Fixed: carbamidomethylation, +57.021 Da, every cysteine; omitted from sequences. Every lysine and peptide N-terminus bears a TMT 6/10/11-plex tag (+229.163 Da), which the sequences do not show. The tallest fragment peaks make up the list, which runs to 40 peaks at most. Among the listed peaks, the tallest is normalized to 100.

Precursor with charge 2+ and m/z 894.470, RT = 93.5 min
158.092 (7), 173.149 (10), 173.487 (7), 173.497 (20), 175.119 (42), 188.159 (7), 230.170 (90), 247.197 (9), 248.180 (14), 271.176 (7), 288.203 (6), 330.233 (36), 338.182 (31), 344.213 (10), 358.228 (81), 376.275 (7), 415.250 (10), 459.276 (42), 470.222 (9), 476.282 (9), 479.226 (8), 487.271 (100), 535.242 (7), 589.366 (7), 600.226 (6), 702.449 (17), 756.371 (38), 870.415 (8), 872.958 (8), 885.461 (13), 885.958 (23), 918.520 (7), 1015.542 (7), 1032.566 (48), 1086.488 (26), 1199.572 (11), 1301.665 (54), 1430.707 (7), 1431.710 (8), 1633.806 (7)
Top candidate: QEPGDNSEILSTLR, 99%
PTMs: only the fixed ones | Molecular formula: C72[13C]4H127N20[15N]O28 | Calculated mass: 1786.9264 Da | Explained intensity: 81% | Measured neutral mass: 1786.925 Da | Residues whose order the peaks leave open: P3-D5, S7-E8, S11-T12
Assigned peaks: 175.119 = y1; 288.203 = y2; 476.282 = y4; 589.366 = y5; 702.449 = y6; 918.520 = y8; 1032.566 = y9; 1301.665 = y12; 1430.707 = y13; 358.228 = b1; 487.271 = b2; 756.371 = b5; 870.415 = b6; 1086.488 = b8; 1199.572 = b9; 158.092 = y1-NH3; 271.176 = y2-NH3; 1015.542 = y9-NH3; 330.233 = a1; 459.276 = a2; 885.461 = precursor-H2O^2; 885.958 = precursor-NH3^2; 600.226 = internal PGDNSE; 230.170 = tag ion; 1431.710 = y13+i

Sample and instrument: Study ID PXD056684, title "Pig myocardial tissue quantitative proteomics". Biological source: Sus scrofa domesticus. Conditions of this sample: strain: Large White; material: myocardial tissue. Digestion protease: trypsin. Acquisition: HCD on Orbitrap Fusion.